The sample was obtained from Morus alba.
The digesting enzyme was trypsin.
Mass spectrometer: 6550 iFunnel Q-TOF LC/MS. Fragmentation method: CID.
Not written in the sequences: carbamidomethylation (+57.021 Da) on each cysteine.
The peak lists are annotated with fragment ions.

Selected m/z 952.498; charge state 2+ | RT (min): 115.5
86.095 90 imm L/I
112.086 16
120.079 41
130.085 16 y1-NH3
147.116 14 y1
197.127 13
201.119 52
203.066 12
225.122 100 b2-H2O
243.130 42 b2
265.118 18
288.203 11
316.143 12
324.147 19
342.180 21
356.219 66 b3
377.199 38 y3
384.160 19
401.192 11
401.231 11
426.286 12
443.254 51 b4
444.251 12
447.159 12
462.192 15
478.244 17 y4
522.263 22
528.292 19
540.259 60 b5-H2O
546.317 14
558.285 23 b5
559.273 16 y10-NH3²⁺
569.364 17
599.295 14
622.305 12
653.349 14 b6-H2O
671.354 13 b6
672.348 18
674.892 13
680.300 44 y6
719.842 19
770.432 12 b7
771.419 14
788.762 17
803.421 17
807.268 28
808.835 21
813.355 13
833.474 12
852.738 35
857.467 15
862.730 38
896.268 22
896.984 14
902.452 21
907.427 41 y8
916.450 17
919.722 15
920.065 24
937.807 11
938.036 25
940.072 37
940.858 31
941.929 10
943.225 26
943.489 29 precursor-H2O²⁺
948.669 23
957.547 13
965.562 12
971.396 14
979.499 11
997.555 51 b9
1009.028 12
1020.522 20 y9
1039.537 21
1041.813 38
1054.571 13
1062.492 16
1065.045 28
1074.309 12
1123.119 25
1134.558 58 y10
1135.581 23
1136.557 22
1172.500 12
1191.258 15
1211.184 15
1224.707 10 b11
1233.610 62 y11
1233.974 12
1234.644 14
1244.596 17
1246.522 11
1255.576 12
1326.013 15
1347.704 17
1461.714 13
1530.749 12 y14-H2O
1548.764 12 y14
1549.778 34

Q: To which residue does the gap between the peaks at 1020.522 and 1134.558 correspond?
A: Between the peaks lies a gap of 114.036, matching asparagine (N), for which the residue mass is 114.043.

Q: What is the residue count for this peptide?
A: 17 residues.

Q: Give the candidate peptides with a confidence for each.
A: (+42.01)-SLLSDLVNLNLSDTTEK
Estimated confidence: firm, 99%
Competing matches: -

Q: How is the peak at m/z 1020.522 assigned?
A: m/z 1020.522 is assigned as y9, that is, the last 9 residues (LNLSDTTEK), charge 1+.

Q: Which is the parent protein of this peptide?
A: Glutamine synthetase (L484_004957, W9SA98, Morus notabilis), residues 2 to 18.

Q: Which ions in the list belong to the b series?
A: b2, b3, b4, b5, b6, b7, b9 and b11.